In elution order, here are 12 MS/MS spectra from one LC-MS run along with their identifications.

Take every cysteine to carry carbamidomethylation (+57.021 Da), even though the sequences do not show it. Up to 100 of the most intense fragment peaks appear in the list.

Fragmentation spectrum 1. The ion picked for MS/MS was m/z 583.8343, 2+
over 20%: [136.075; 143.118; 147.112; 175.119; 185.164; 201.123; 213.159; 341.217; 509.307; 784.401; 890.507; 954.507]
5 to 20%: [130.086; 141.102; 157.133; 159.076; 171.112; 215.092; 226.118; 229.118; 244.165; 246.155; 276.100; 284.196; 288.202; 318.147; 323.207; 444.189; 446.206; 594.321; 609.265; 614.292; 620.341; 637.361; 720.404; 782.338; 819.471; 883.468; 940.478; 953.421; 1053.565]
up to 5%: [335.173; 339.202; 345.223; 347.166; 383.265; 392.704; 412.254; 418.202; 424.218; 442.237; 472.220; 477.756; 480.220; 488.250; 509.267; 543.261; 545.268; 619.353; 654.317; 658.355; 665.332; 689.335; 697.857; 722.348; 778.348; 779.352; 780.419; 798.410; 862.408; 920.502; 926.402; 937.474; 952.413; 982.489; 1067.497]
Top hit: LVAVM[Oxidation]QPAPPK
Est. probability: 0.99
Matched peaks:
130.086 → y1-NH3
143.118 → internal VA-CO
147.112 → y1
171.112 → internal VA
185.164 → a2
213.159 → b2
226.118 → internal QP
244.165 → y2
276.100 → internal M[Oxidation]Q
284.196 → b3
318.147 → internal AVM[Oxidation]
323.207 → y3-H2O
341.217 → y3
383.265 → b4
392.704 → y7²⁺
412.254 → y4
442.237 → y8²⁺
444.189 → internal M[Oxidation]QPA
446.206 → internal AVM[Oxidation]Q
472.220 → internal VM[Oxidation]QP
477.756 → y9²⁺
509.307 → y5
620.341 → y6-NH3
637.361 → y6
658.355 → b6
720.404 → y7-CH4SO
784.401 → y7
819.471 → y8-CH4SO
883.468 → y8
890.507 → y9-CH4SO
937.474 → y9-NH3
954.507 → y9
1053.565 → y10

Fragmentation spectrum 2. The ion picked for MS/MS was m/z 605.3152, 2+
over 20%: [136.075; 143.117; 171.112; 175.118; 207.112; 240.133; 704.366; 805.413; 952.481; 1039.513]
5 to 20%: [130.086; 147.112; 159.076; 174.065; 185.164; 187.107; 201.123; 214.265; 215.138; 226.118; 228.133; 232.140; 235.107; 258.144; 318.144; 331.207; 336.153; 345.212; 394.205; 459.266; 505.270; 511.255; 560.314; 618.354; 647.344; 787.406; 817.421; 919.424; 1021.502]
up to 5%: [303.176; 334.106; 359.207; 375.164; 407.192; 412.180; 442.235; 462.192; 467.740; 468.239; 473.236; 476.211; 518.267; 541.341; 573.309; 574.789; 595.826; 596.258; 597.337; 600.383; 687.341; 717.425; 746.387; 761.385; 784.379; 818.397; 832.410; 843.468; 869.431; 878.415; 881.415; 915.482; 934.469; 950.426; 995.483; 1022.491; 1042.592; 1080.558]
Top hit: AVSFTGSTQVGR
Est. probability: 0.99
Matched peaks:
143.117 → a2
159.076 → internal TG
171.112 → b2
175.118 → y1
187.107 → internal VS
207.112 → internal SF-CO
228.133 → internal QV
232.140 → y2
235.107 → internal SF
240.133 → b3-H2O
258.144 → b3
318.144 → internal SFT-H2O
331.207 → y3
336.153 → internal SFT
394.205 → y8-H2O²⁺
442.235 → y4-NH3
459.266 → y4
467.740 → y9-H2O²⁺
468.239 → y9-H2O²⁺ iso1
511.255 → y10-H2O²⁺
560.314 → y5
647.344 → y6
687.341 → y7-NH3
704.366 → y7
787.406 → y8-H2O
805.413 → y8
934.469 → y9-H2O
952.481 → y9
1021.502 → y10-H2O
1022.491 → y10-NH3
1039.513 → y10

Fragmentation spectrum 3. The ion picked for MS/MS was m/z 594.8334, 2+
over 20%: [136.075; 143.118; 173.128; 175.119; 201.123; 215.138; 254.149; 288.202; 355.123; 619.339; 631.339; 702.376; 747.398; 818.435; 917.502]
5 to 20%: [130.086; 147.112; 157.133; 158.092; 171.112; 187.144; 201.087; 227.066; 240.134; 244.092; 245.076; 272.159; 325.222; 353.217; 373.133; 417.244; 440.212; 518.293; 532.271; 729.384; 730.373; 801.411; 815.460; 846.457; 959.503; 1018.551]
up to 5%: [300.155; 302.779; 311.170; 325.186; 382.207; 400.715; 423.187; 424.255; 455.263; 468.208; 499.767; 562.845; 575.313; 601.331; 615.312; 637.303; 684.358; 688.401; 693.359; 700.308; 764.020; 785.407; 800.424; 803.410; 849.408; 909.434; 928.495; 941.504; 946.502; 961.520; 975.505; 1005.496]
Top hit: GLTVAQTTELR
Est. probability: 0.99
Matched peaks:
143.118 → a2
158.092 → y1-NH3
171.112 → b2
173.128 → internal TV-CO
175.119 → y1
187.144 → internal LT-CO
201.123 → internal TV
215.138 → internal LT
254.149 → b3-H2O
272.159 → b3
288.202 → y2
353.217 → b4-H2O
400.715 → y7-H2O²⁺
417.244 → y3
424.255 → b5-H2O
518.293 → y4
601.331 → y5-H2O
619.339 → y5
729.384 → y6-H2O
730.373 → y6-NH3
747.398 → y6
800.424 → y7-H2O
801.411 → y7-NH3
818.435 → y7
917.502 → y8
1018.551 → y9

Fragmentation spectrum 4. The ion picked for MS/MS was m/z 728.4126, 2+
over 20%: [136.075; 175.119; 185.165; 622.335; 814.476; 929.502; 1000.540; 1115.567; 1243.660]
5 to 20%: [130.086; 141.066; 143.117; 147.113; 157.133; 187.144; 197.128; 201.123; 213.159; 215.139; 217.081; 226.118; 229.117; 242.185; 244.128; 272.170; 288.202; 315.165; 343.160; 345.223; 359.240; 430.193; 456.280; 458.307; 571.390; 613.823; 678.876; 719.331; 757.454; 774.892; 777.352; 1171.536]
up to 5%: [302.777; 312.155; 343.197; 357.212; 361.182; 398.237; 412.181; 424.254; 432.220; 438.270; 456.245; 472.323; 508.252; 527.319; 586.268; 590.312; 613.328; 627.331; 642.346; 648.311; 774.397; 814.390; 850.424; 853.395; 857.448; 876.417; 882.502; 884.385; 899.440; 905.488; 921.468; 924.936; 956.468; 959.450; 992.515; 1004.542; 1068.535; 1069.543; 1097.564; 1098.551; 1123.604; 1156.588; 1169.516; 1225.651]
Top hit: VIKDADGGEVIAIR
Est. probability: 0.99
Matched peaks:
175.119 → y1
185.165 → a2
201.123 → internal EV-CO
213.159 → b2
229.117 → internal EV
242.185 → internal IK
244.128 → internal KD
288.202 → y2
315.165 → internal KDA
343.160 → internal GGEV
357.212 → internal IKD
359.240 → y3
430.193 → internal KDAD
438.270 → b4-H2O
456.245 → y9-H2O²⁺
456.280 → b4
472.323 → y4
527.319 → b5
571.390 → y5
613.328 → y12-H2O²⁺
613.823 → y12-NH3²⁺
622.335 → y12²⁺
642.346 → b6
678.876 → y13²⁺
757.454 → y7
814.476 → y8
929.502 → y9
1000.540 → y10
1115.567 → y11
1225.651 → y12-H2O
1243.660 → y12

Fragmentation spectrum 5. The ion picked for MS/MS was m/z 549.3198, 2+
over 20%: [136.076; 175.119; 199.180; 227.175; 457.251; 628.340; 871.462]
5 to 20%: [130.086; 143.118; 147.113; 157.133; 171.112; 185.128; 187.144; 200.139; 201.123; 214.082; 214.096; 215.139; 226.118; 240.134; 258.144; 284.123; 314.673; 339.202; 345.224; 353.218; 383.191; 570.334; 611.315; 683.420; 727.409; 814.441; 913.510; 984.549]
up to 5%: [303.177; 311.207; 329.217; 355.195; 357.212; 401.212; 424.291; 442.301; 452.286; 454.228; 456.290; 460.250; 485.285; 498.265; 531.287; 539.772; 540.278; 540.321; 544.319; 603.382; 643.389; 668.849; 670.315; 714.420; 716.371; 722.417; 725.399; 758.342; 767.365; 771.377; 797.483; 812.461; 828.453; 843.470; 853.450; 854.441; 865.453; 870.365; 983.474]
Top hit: LLGSVPADVAR
Est. probability: 0.99
Matched peaks:
143.118 → internal LG-CO
171.112 → internal LG
175.119 → y1
199.180 → a2
227.175 → b2
240.134 → internal LGS-H2O
258.144 → internal LGS
284.123 → internal PAD
314.673 → y6²⁺
345.224 → y3
353.218 → b4-H2O
355.195 → internal SVPA
357.212 → internal LGSV
383.191 → internal VPAD
452.286 → b5-H2O
454.228 → internal PADVA
460.250 → y4
531.287 → y5
611.315 → y6-NH3
628.340 → y6
727.409 → y7
814.441 → y8
853.450 → y9-H2O
854.441 → y9-NH3
871.462 → y9
984.549 → y10

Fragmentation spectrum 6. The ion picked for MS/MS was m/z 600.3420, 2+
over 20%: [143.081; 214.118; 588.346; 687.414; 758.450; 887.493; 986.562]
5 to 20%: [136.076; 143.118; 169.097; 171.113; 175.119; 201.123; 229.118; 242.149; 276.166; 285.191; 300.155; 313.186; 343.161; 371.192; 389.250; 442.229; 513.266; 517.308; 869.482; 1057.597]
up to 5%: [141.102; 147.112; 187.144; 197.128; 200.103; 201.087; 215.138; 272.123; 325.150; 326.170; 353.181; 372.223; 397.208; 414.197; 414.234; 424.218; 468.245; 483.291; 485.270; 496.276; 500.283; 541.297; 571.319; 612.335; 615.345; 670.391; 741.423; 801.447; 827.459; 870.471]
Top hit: AAAVEAVAQLTR
Est. probability: 0.99
Matched peaks:
143.081 → b2
143.118 → internal AV-CO
171.113 → internal AV
175.119 → y1
187.144 → internal LT-CO
197.128 → internal LT-H2O
200.103 → internal AQ
201.087 → internal EA
201.123 → internal VE-CO
214.118 → b3
215.138 → internal LT
229.118 → internal VE
242.149 → internal QL
276.166 → y2
285.191 → a4
300.155 → internal AVE
313.186 → b4
371.192 → internal AAVE
372.223 → y3-NH3
389.250 → y3
414.234 → a5
424.218 → b5-H2O
442.229 → b5
485.270 → y9-NH3²⁺
500.283 → y4-NH3
513.266 → b6
517.308 → y4
571.319 → y5-NH3
588.346 → y5
612.335 → b7
670.391 → y6-NH3
687.414 → y6
741.423 → y7-NH3
758.450 → y7
869.482 → y8-H2O
870.471 → y8-NH3
887.493 → y8
986.562 → y9
1057.597 → y10

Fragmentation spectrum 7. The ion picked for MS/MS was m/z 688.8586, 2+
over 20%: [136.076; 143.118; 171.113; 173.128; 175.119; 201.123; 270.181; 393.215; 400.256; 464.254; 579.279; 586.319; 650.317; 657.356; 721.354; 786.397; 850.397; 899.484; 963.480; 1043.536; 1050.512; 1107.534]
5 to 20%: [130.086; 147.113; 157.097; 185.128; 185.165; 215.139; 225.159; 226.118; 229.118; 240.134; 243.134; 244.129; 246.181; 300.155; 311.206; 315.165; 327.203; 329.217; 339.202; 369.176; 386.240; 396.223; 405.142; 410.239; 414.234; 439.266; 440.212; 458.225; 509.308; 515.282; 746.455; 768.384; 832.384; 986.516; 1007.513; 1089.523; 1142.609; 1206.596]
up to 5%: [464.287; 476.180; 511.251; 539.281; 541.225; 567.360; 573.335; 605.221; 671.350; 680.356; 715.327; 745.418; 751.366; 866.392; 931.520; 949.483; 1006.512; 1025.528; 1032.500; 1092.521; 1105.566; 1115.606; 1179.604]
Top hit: GLVGSIEAADAM[Oxidation]VK
Est. probability: 0.99
Matched peaks:
130.086 → y1-NH3
143.118 → a2
147.113 → y1
157.097 → internal VG
171.113 → b2
173.128 → internal SI-CO
201.123 → internal SI
215.139 → internal IE-CO
226.118 → internal VGS-H2O
243.134 → internal IE
244.129 → internal VGS
246.181 → y2
270.181 → b3
327.203 → b4
329.217 → y3-CH4SO
386.240 → a5
393.215 → y3
396.223 → b5-H2O
400.256 → y4-CH4SO
405.142 → internal ADAM[Oxidation]
414.234 → b5
464.254 → y4
509.308 → b6-H2O
515.282 → y5-CH4SO
579.279 → y5
586.319 → y6-CH4SO
650.317 → y6
657.356 → y7-CH4SO
721.354 → y7
786.397 → y8-CH4SO
832.384 → y8-H2O
850.397 → y8
899.484 → y9-CH4SO
963.480 → y9
986.516 → y10-CH4SO
1032.500 → y10-H2O
1043.536 → y11-CH4SO
1050.512 → y10
1089.523 → y11-H2O
1107.534 → y11
1142.609 → y12-CH4SO
1206.596 → y12

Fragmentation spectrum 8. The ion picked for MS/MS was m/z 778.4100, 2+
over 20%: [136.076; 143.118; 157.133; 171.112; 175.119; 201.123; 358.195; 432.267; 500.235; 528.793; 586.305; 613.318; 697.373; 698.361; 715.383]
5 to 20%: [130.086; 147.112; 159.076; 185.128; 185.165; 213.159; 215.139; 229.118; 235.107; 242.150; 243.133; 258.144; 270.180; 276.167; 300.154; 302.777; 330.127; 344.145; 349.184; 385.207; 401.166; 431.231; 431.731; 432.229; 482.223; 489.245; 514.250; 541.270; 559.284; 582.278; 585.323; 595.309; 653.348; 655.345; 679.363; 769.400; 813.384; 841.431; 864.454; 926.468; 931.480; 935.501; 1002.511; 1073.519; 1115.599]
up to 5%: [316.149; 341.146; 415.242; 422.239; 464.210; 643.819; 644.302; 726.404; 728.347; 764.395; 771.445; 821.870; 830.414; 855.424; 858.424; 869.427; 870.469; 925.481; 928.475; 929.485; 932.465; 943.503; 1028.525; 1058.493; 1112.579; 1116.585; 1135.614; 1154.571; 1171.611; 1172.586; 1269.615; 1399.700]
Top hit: GLVDDIIDPADTRR
Est. probability: 0.99
Matched peaks:
143.118 → a2
171.112 → b2
175.119 → y1
185.165 → internal LV-CO
201.123 → internal DI-CO
213.159 → internal LV
229.118 → internal DI
270.180 → b3
330.127 → internal VDD
344.145 → internal DDI
385.207 → b4
415.242 → y3-NH3
432.267 → y3
482.223 → b5-H2O
500.235 → b5
528.793 → y9²⁺
541.270 → internal PADTR
585.323 → a6
586.305 → y10²⁺
595.309 → b6-H2O
613.318 → b6
643.819 → y11²⁺
697.373 → y6-H2O
698.361 → y6-NH3
715.383 → y6
726.404 → b7
769.400 → precursor-H2O²⁺
813.384 → y7-NH3
830.414 → y7
841.431 → b8
925.481 → y8-H2O
926.468 → y8-NH3
1154.571 → y10-NH3
1171.611 → y10
1269.615 → y11-NH3

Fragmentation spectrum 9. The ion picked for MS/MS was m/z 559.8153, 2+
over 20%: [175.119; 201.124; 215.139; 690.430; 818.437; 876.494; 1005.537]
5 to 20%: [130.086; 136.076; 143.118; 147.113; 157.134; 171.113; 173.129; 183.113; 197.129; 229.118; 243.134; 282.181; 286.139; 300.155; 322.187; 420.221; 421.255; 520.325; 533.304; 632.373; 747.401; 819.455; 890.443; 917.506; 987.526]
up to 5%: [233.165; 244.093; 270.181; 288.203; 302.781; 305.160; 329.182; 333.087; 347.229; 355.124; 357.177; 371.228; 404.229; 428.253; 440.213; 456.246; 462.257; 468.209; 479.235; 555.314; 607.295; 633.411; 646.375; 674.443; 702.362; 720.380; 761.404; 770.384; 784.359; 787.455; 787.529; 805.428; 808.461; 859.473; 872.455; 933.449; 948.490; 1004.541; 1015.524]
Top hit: LEGEGLVVFR
Est. probability: 0.99
Matched peaks:
143.118 → internal GL-CO
171.113 → internal GL
175.119 → y1
215.139 → a2
243.134 → b2
244.093 → internal GEG
270.181 → internal GLV
300.155 → b3
305.160 → y2-NH3
322.187 → y2
357.177 → internal GEGL
404.229 → y3-NH3
421.255 → y3
468.209 → b5-H2O
520.325 → y4
633.411 → y5
690.430 → y6
859.473 → y8-NH3
876.494 → y8
987.526 → y9-H2O
1005.537 → y9

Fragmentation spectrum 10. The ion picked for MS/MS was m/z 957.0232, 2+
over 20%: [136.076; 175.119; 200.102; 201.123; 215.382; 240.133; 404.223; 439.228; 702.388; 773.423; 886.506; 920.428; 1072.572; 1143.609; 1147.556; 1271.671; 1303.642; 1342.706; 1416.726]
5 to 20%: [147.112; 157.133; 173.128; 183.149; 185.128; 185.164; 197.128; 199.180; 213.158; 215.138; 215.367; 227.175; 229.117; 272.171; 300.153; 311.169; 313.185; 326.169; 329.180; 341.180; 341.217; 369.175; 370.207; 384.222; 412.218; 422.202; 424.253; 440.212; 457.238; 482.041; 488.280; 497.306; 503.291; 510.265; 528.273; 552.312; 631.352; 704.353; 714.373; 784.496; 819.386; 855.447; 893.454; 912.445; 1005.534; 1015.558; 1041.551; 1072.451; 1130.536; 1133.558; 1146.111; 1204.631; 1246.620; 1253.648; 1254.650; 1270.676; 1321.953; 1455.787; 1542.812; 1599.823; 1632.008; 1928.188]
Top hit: IAQGSIAQAGELAAQVTGAR selected as M+1
Est. probability: 0.90
Matched peaks:
157.133 → a2
173.128 → internal SI-CO
175.119 → y1
185.128 → b2
200.102 → internal AQ
201.123 → internal SI
300.153 → internal GEL
311.169 → internal QVT-H2O
313.185 → b3
329.180 → internal QVT
370.207 → b4
384.222 → internal IAQA
404.223 → y4
439.228 → b5-H2O
440.212 → b5-NH3
457.238 → b5
503.291 → y5
528.273 → y11-NH3²⁺
552.312 → b6-H2O
631.352 → y6
702.388 → y7
773.423 → y8
855.447 → y18-H2O²⁺
886.506 → y9
1015.558 → y10
1072.572 → y11
1143.609 → y12
1253.648 → y13-H2O
1254.650 → y13-NH3
1271.671 → y13
1342.706 → y14
1455.787 → y15
1542.812 → y16
1599.823 → y17

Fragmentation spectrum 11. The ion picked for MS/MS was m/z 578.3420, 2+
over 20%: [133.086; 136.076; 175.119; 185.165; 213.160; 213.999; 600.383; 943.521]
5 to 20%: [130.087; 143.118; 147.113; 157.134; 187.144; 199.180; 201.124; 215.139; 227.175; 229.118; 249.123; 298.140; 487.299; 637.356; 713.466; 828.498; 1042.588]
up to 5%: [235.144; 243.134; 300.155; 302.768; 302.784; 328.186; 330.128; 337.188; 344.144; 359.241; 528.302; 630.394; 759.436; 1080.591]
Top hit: LVDDLLQLAR
Est. probability: 0.99
Matched peaks:
175.119 → y1
185.165 → a2
199.180 → internal LL-CO
201.124 → internal DL-CO
213.160 → b2
227.175 → internal LL
229.118 → internal DL
328.186 → b3
330.128 → internal VDD
344.144 → internal DDL
359.241 → y3
487.299 → y4
600.383 → y5
713.466 → y6
828.498 → y7
943.521 → y8
1042.588 → y9

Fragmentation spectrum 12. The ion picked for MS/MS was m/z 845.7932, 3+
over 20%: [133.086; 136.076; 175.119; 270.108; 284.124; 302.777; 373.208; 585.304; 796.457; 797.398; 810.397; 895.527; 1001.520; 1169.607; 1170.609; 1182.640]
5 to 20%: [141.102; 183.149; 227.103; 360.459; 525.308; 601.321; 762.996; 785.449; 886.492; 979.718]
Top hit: LPEPFVLVATDLAPADTALLDPEK
Est. probability: 0.90
Matched peaks:
183.149 → a2
227.103 → internal PE
284.124 → internal PAD
373.208 → y3
585.304 → y11²⁺
601.321 → y5
785.449 → y7
796.457 → b7
886.492 → y8
895.527 → b8
1001.520 → y9
1169.607 → y11
1170.609 → y11 iso1
1182.640 → b11

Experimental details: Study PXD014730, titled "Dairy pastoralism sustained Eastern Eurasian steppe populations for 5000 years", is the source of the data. Ancient dental calculus from individuals at archaeological sites in the Eastern Eurasian steppe was analysed by shotgun proteomics to detect dietary milk proteins. The aim was to date the onset of ruminant and horse dairying across about 5000 years. Conditions of this sample: organism: Homo sapiens (ancient); material: dental calculus; extract: demineralized, SP3 protein extraction. Peptides were produced with trypsin as the protease. Instrument of acquisition: Q Exactive.